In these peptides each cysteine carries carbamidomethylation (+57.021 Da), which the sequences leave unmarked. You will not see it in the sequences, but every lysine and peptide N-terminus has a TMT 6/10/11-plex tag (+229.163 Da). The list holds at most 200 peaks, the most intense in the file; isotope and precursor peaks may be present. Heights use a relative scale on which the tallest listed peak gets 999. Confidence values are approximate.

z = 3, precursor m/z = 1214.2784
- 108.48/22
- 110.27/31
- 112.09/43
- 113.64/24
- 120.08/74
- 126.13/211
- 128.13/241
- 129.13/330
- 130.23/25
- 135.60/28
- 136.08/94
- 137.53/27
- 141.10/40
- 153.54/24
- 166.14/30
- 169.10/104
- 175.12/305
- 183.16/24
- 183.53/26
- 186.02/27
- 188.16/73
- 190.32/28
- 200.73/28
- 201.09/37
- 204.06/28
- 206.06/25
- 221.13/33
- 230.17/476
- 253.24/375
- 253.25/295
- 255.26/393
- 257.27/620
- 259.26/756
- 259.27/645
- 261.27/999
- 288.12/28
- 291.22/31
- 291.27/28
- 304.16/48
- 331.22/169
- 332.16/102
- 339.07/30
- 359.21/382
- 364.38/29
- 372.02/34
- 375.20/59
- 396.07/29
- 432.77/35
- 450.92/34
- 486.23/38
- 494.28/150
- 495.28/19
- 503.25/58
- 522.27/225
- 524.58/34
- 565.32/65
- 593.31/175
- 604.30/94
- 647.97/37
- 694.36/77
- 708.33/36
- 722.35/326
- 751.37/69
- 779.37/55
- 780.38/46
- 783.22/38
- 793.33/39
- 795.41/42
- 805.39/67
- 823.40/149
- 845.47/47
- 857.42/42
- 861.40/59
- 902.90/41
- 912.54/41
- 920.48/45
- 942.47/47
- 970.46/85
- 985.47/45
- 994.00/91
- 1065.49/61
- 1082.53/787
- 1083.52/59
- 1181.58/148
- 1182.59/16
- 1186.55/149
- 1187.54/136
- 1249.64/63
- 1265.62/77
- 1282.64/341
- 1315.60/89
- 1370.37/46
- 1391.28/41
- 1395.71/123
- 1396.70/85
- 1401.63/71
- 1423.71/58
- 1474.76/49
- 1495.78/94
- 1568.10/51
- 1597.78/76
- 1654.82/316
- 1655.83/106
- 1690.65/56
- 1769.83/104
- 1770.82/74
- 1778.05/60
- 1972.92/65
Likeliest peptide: EYAETFTDQSIKDCVITVPAYFTQAER
Est. probability: 99%
Modified residues: only the fixed ones
Calculated monoisotopic mass: 3639.8173 Da
Precursor mass error: -1.1 ppm
Explained intensity: 52%
Bonds covered: 21 of 26
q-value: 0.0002
From protein: Hypoxia up-regulated protein 1 (MGAL_10B092176A, A0A8B6D4X4)
Protein positions: 149-175
Residues whose order the peaks leave open: T7-D8, Q9-S10, I11-K12, C14-V15, A20-Y21
Peak annotations: 175.12: y(1) +R; 304.16: y(2) +E; 375.20: y(3) +A; 503.25: y(4) +Q; 604.30: y(5) +T; 751.37: y(6) +F; 985.47: y(8) +AY; 1082.53: y(9) +P; 1181.58: y(10) +V; 1282.64: y(11) +T; 1395.71: y(12) +I; 1654.82: y(14) +CV; 1769.83: y(15) +D; 359.21: b(1) +E; 522.27: b(2) +Y; 593.31: b(3) +A; 722.35: b(4) +E; 823.40: b(5) +T; 970.46: b(6) +F; 1186.55: b(8) +TD; 1401.63: b(10) +QS; 994.00: b(13)++ +IKD; 486.23: y(4)-NH3; 1065.49: y(9)-NH3; 1265.62: y(11)-NH3; 805.39: b(5)-H2O; 331.22: a(1); 494.28: a(2); 565.32: a(3); 694.36: a(4); 795.41: a(5); 942.47: a(6); 141.10: internal PA-CO; 169.10: internal PA; 201.09: internal AE; 332.16: internal PAY; 708.33: internal PAYFTQ; 112.09: imm R-NH3; 120.08: imm F; 136.08: imm Y; 230.17: intact tag; 126.13: tag reporter; 128.13: tag reporter; 129.13: tag reporter; 495.28: a(2) isotope; 1083.52: y(9) isotope; 1182.59: y(10) isotope; 1655.83: y(14) isotope; 1770.82: y(15) isotope

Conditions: The sample originates from Mytilus galloprovincialis. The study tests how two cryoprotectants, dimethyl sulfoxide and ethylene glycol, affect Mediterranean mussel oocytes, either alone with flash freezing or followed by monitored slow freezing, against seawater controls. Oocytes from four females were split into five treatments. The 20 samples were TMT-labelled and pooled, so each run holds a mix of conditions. The sample: material: oocytes; multiplexed conditions: seawater control, DMSO 1.5 M, ethylene glycol 1.5 M, each cryoprotectant with flash freezing or monitored slow freezing; fraction: 5. The proteins underwent trypsin digestion. Instrument | LTQ Orbitrap Elite.